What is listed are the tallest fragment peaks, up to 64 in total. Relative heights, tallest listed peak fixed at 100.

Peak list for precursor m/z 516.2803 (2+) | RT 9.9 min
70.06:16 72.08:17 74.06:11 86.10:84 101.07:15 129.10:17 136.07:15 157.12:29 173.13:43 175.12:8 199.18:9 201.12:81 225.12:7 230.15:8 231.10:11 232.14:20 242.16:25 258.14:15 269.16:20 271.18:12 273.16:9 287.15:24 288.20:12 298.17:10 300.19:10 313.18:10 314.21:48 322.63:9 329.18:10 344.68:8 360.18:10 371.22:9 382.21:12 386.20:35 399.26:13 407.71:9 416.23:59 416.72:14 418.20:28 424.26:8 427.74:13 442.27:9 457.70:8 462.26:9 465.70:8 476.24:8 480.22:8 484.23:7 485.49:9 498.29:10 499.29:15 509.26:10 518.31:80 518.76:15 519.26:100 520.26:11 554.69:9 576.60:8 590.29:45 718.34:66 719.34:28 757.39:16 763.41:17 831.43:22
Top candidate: SLLQATGEGR, 0.90
Modified residues: none
Formula: C42H74N14O16
Theoretical neutral mass: 1030.5407 Da
Explained intensity: 41%
Cleavages seen: 6 of 9
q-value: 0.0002
Organism: Methylotuvimicrobium alcaliphilum
Measured neutral mass: 1030.546 Da
Annotation:
175.12,y1
232.14,y2
418.20,y4
590.29,y6
718.34,y7
831.43,y8
416.23,y8++
201.12,b2
314.21,b3
442.27,b4
407.71,y8-NH3++
424.26,b4-H2O
173.13,a2
74.06,immonium T
86.10,immonium L/I
101.07,immonium Q

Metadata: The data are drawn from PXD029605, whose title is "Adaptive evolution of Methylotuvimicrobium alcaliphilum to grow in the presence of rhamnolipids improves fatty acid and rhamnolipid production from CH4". Taxon: Methylotuvimicrobium alcaliphilum 20Z. Sample details: material: cells; medium: Pi medium with methane. Enzyme: trypsin. The spectra were recorded on 6550 iFunnel Q-TOF LC/MS.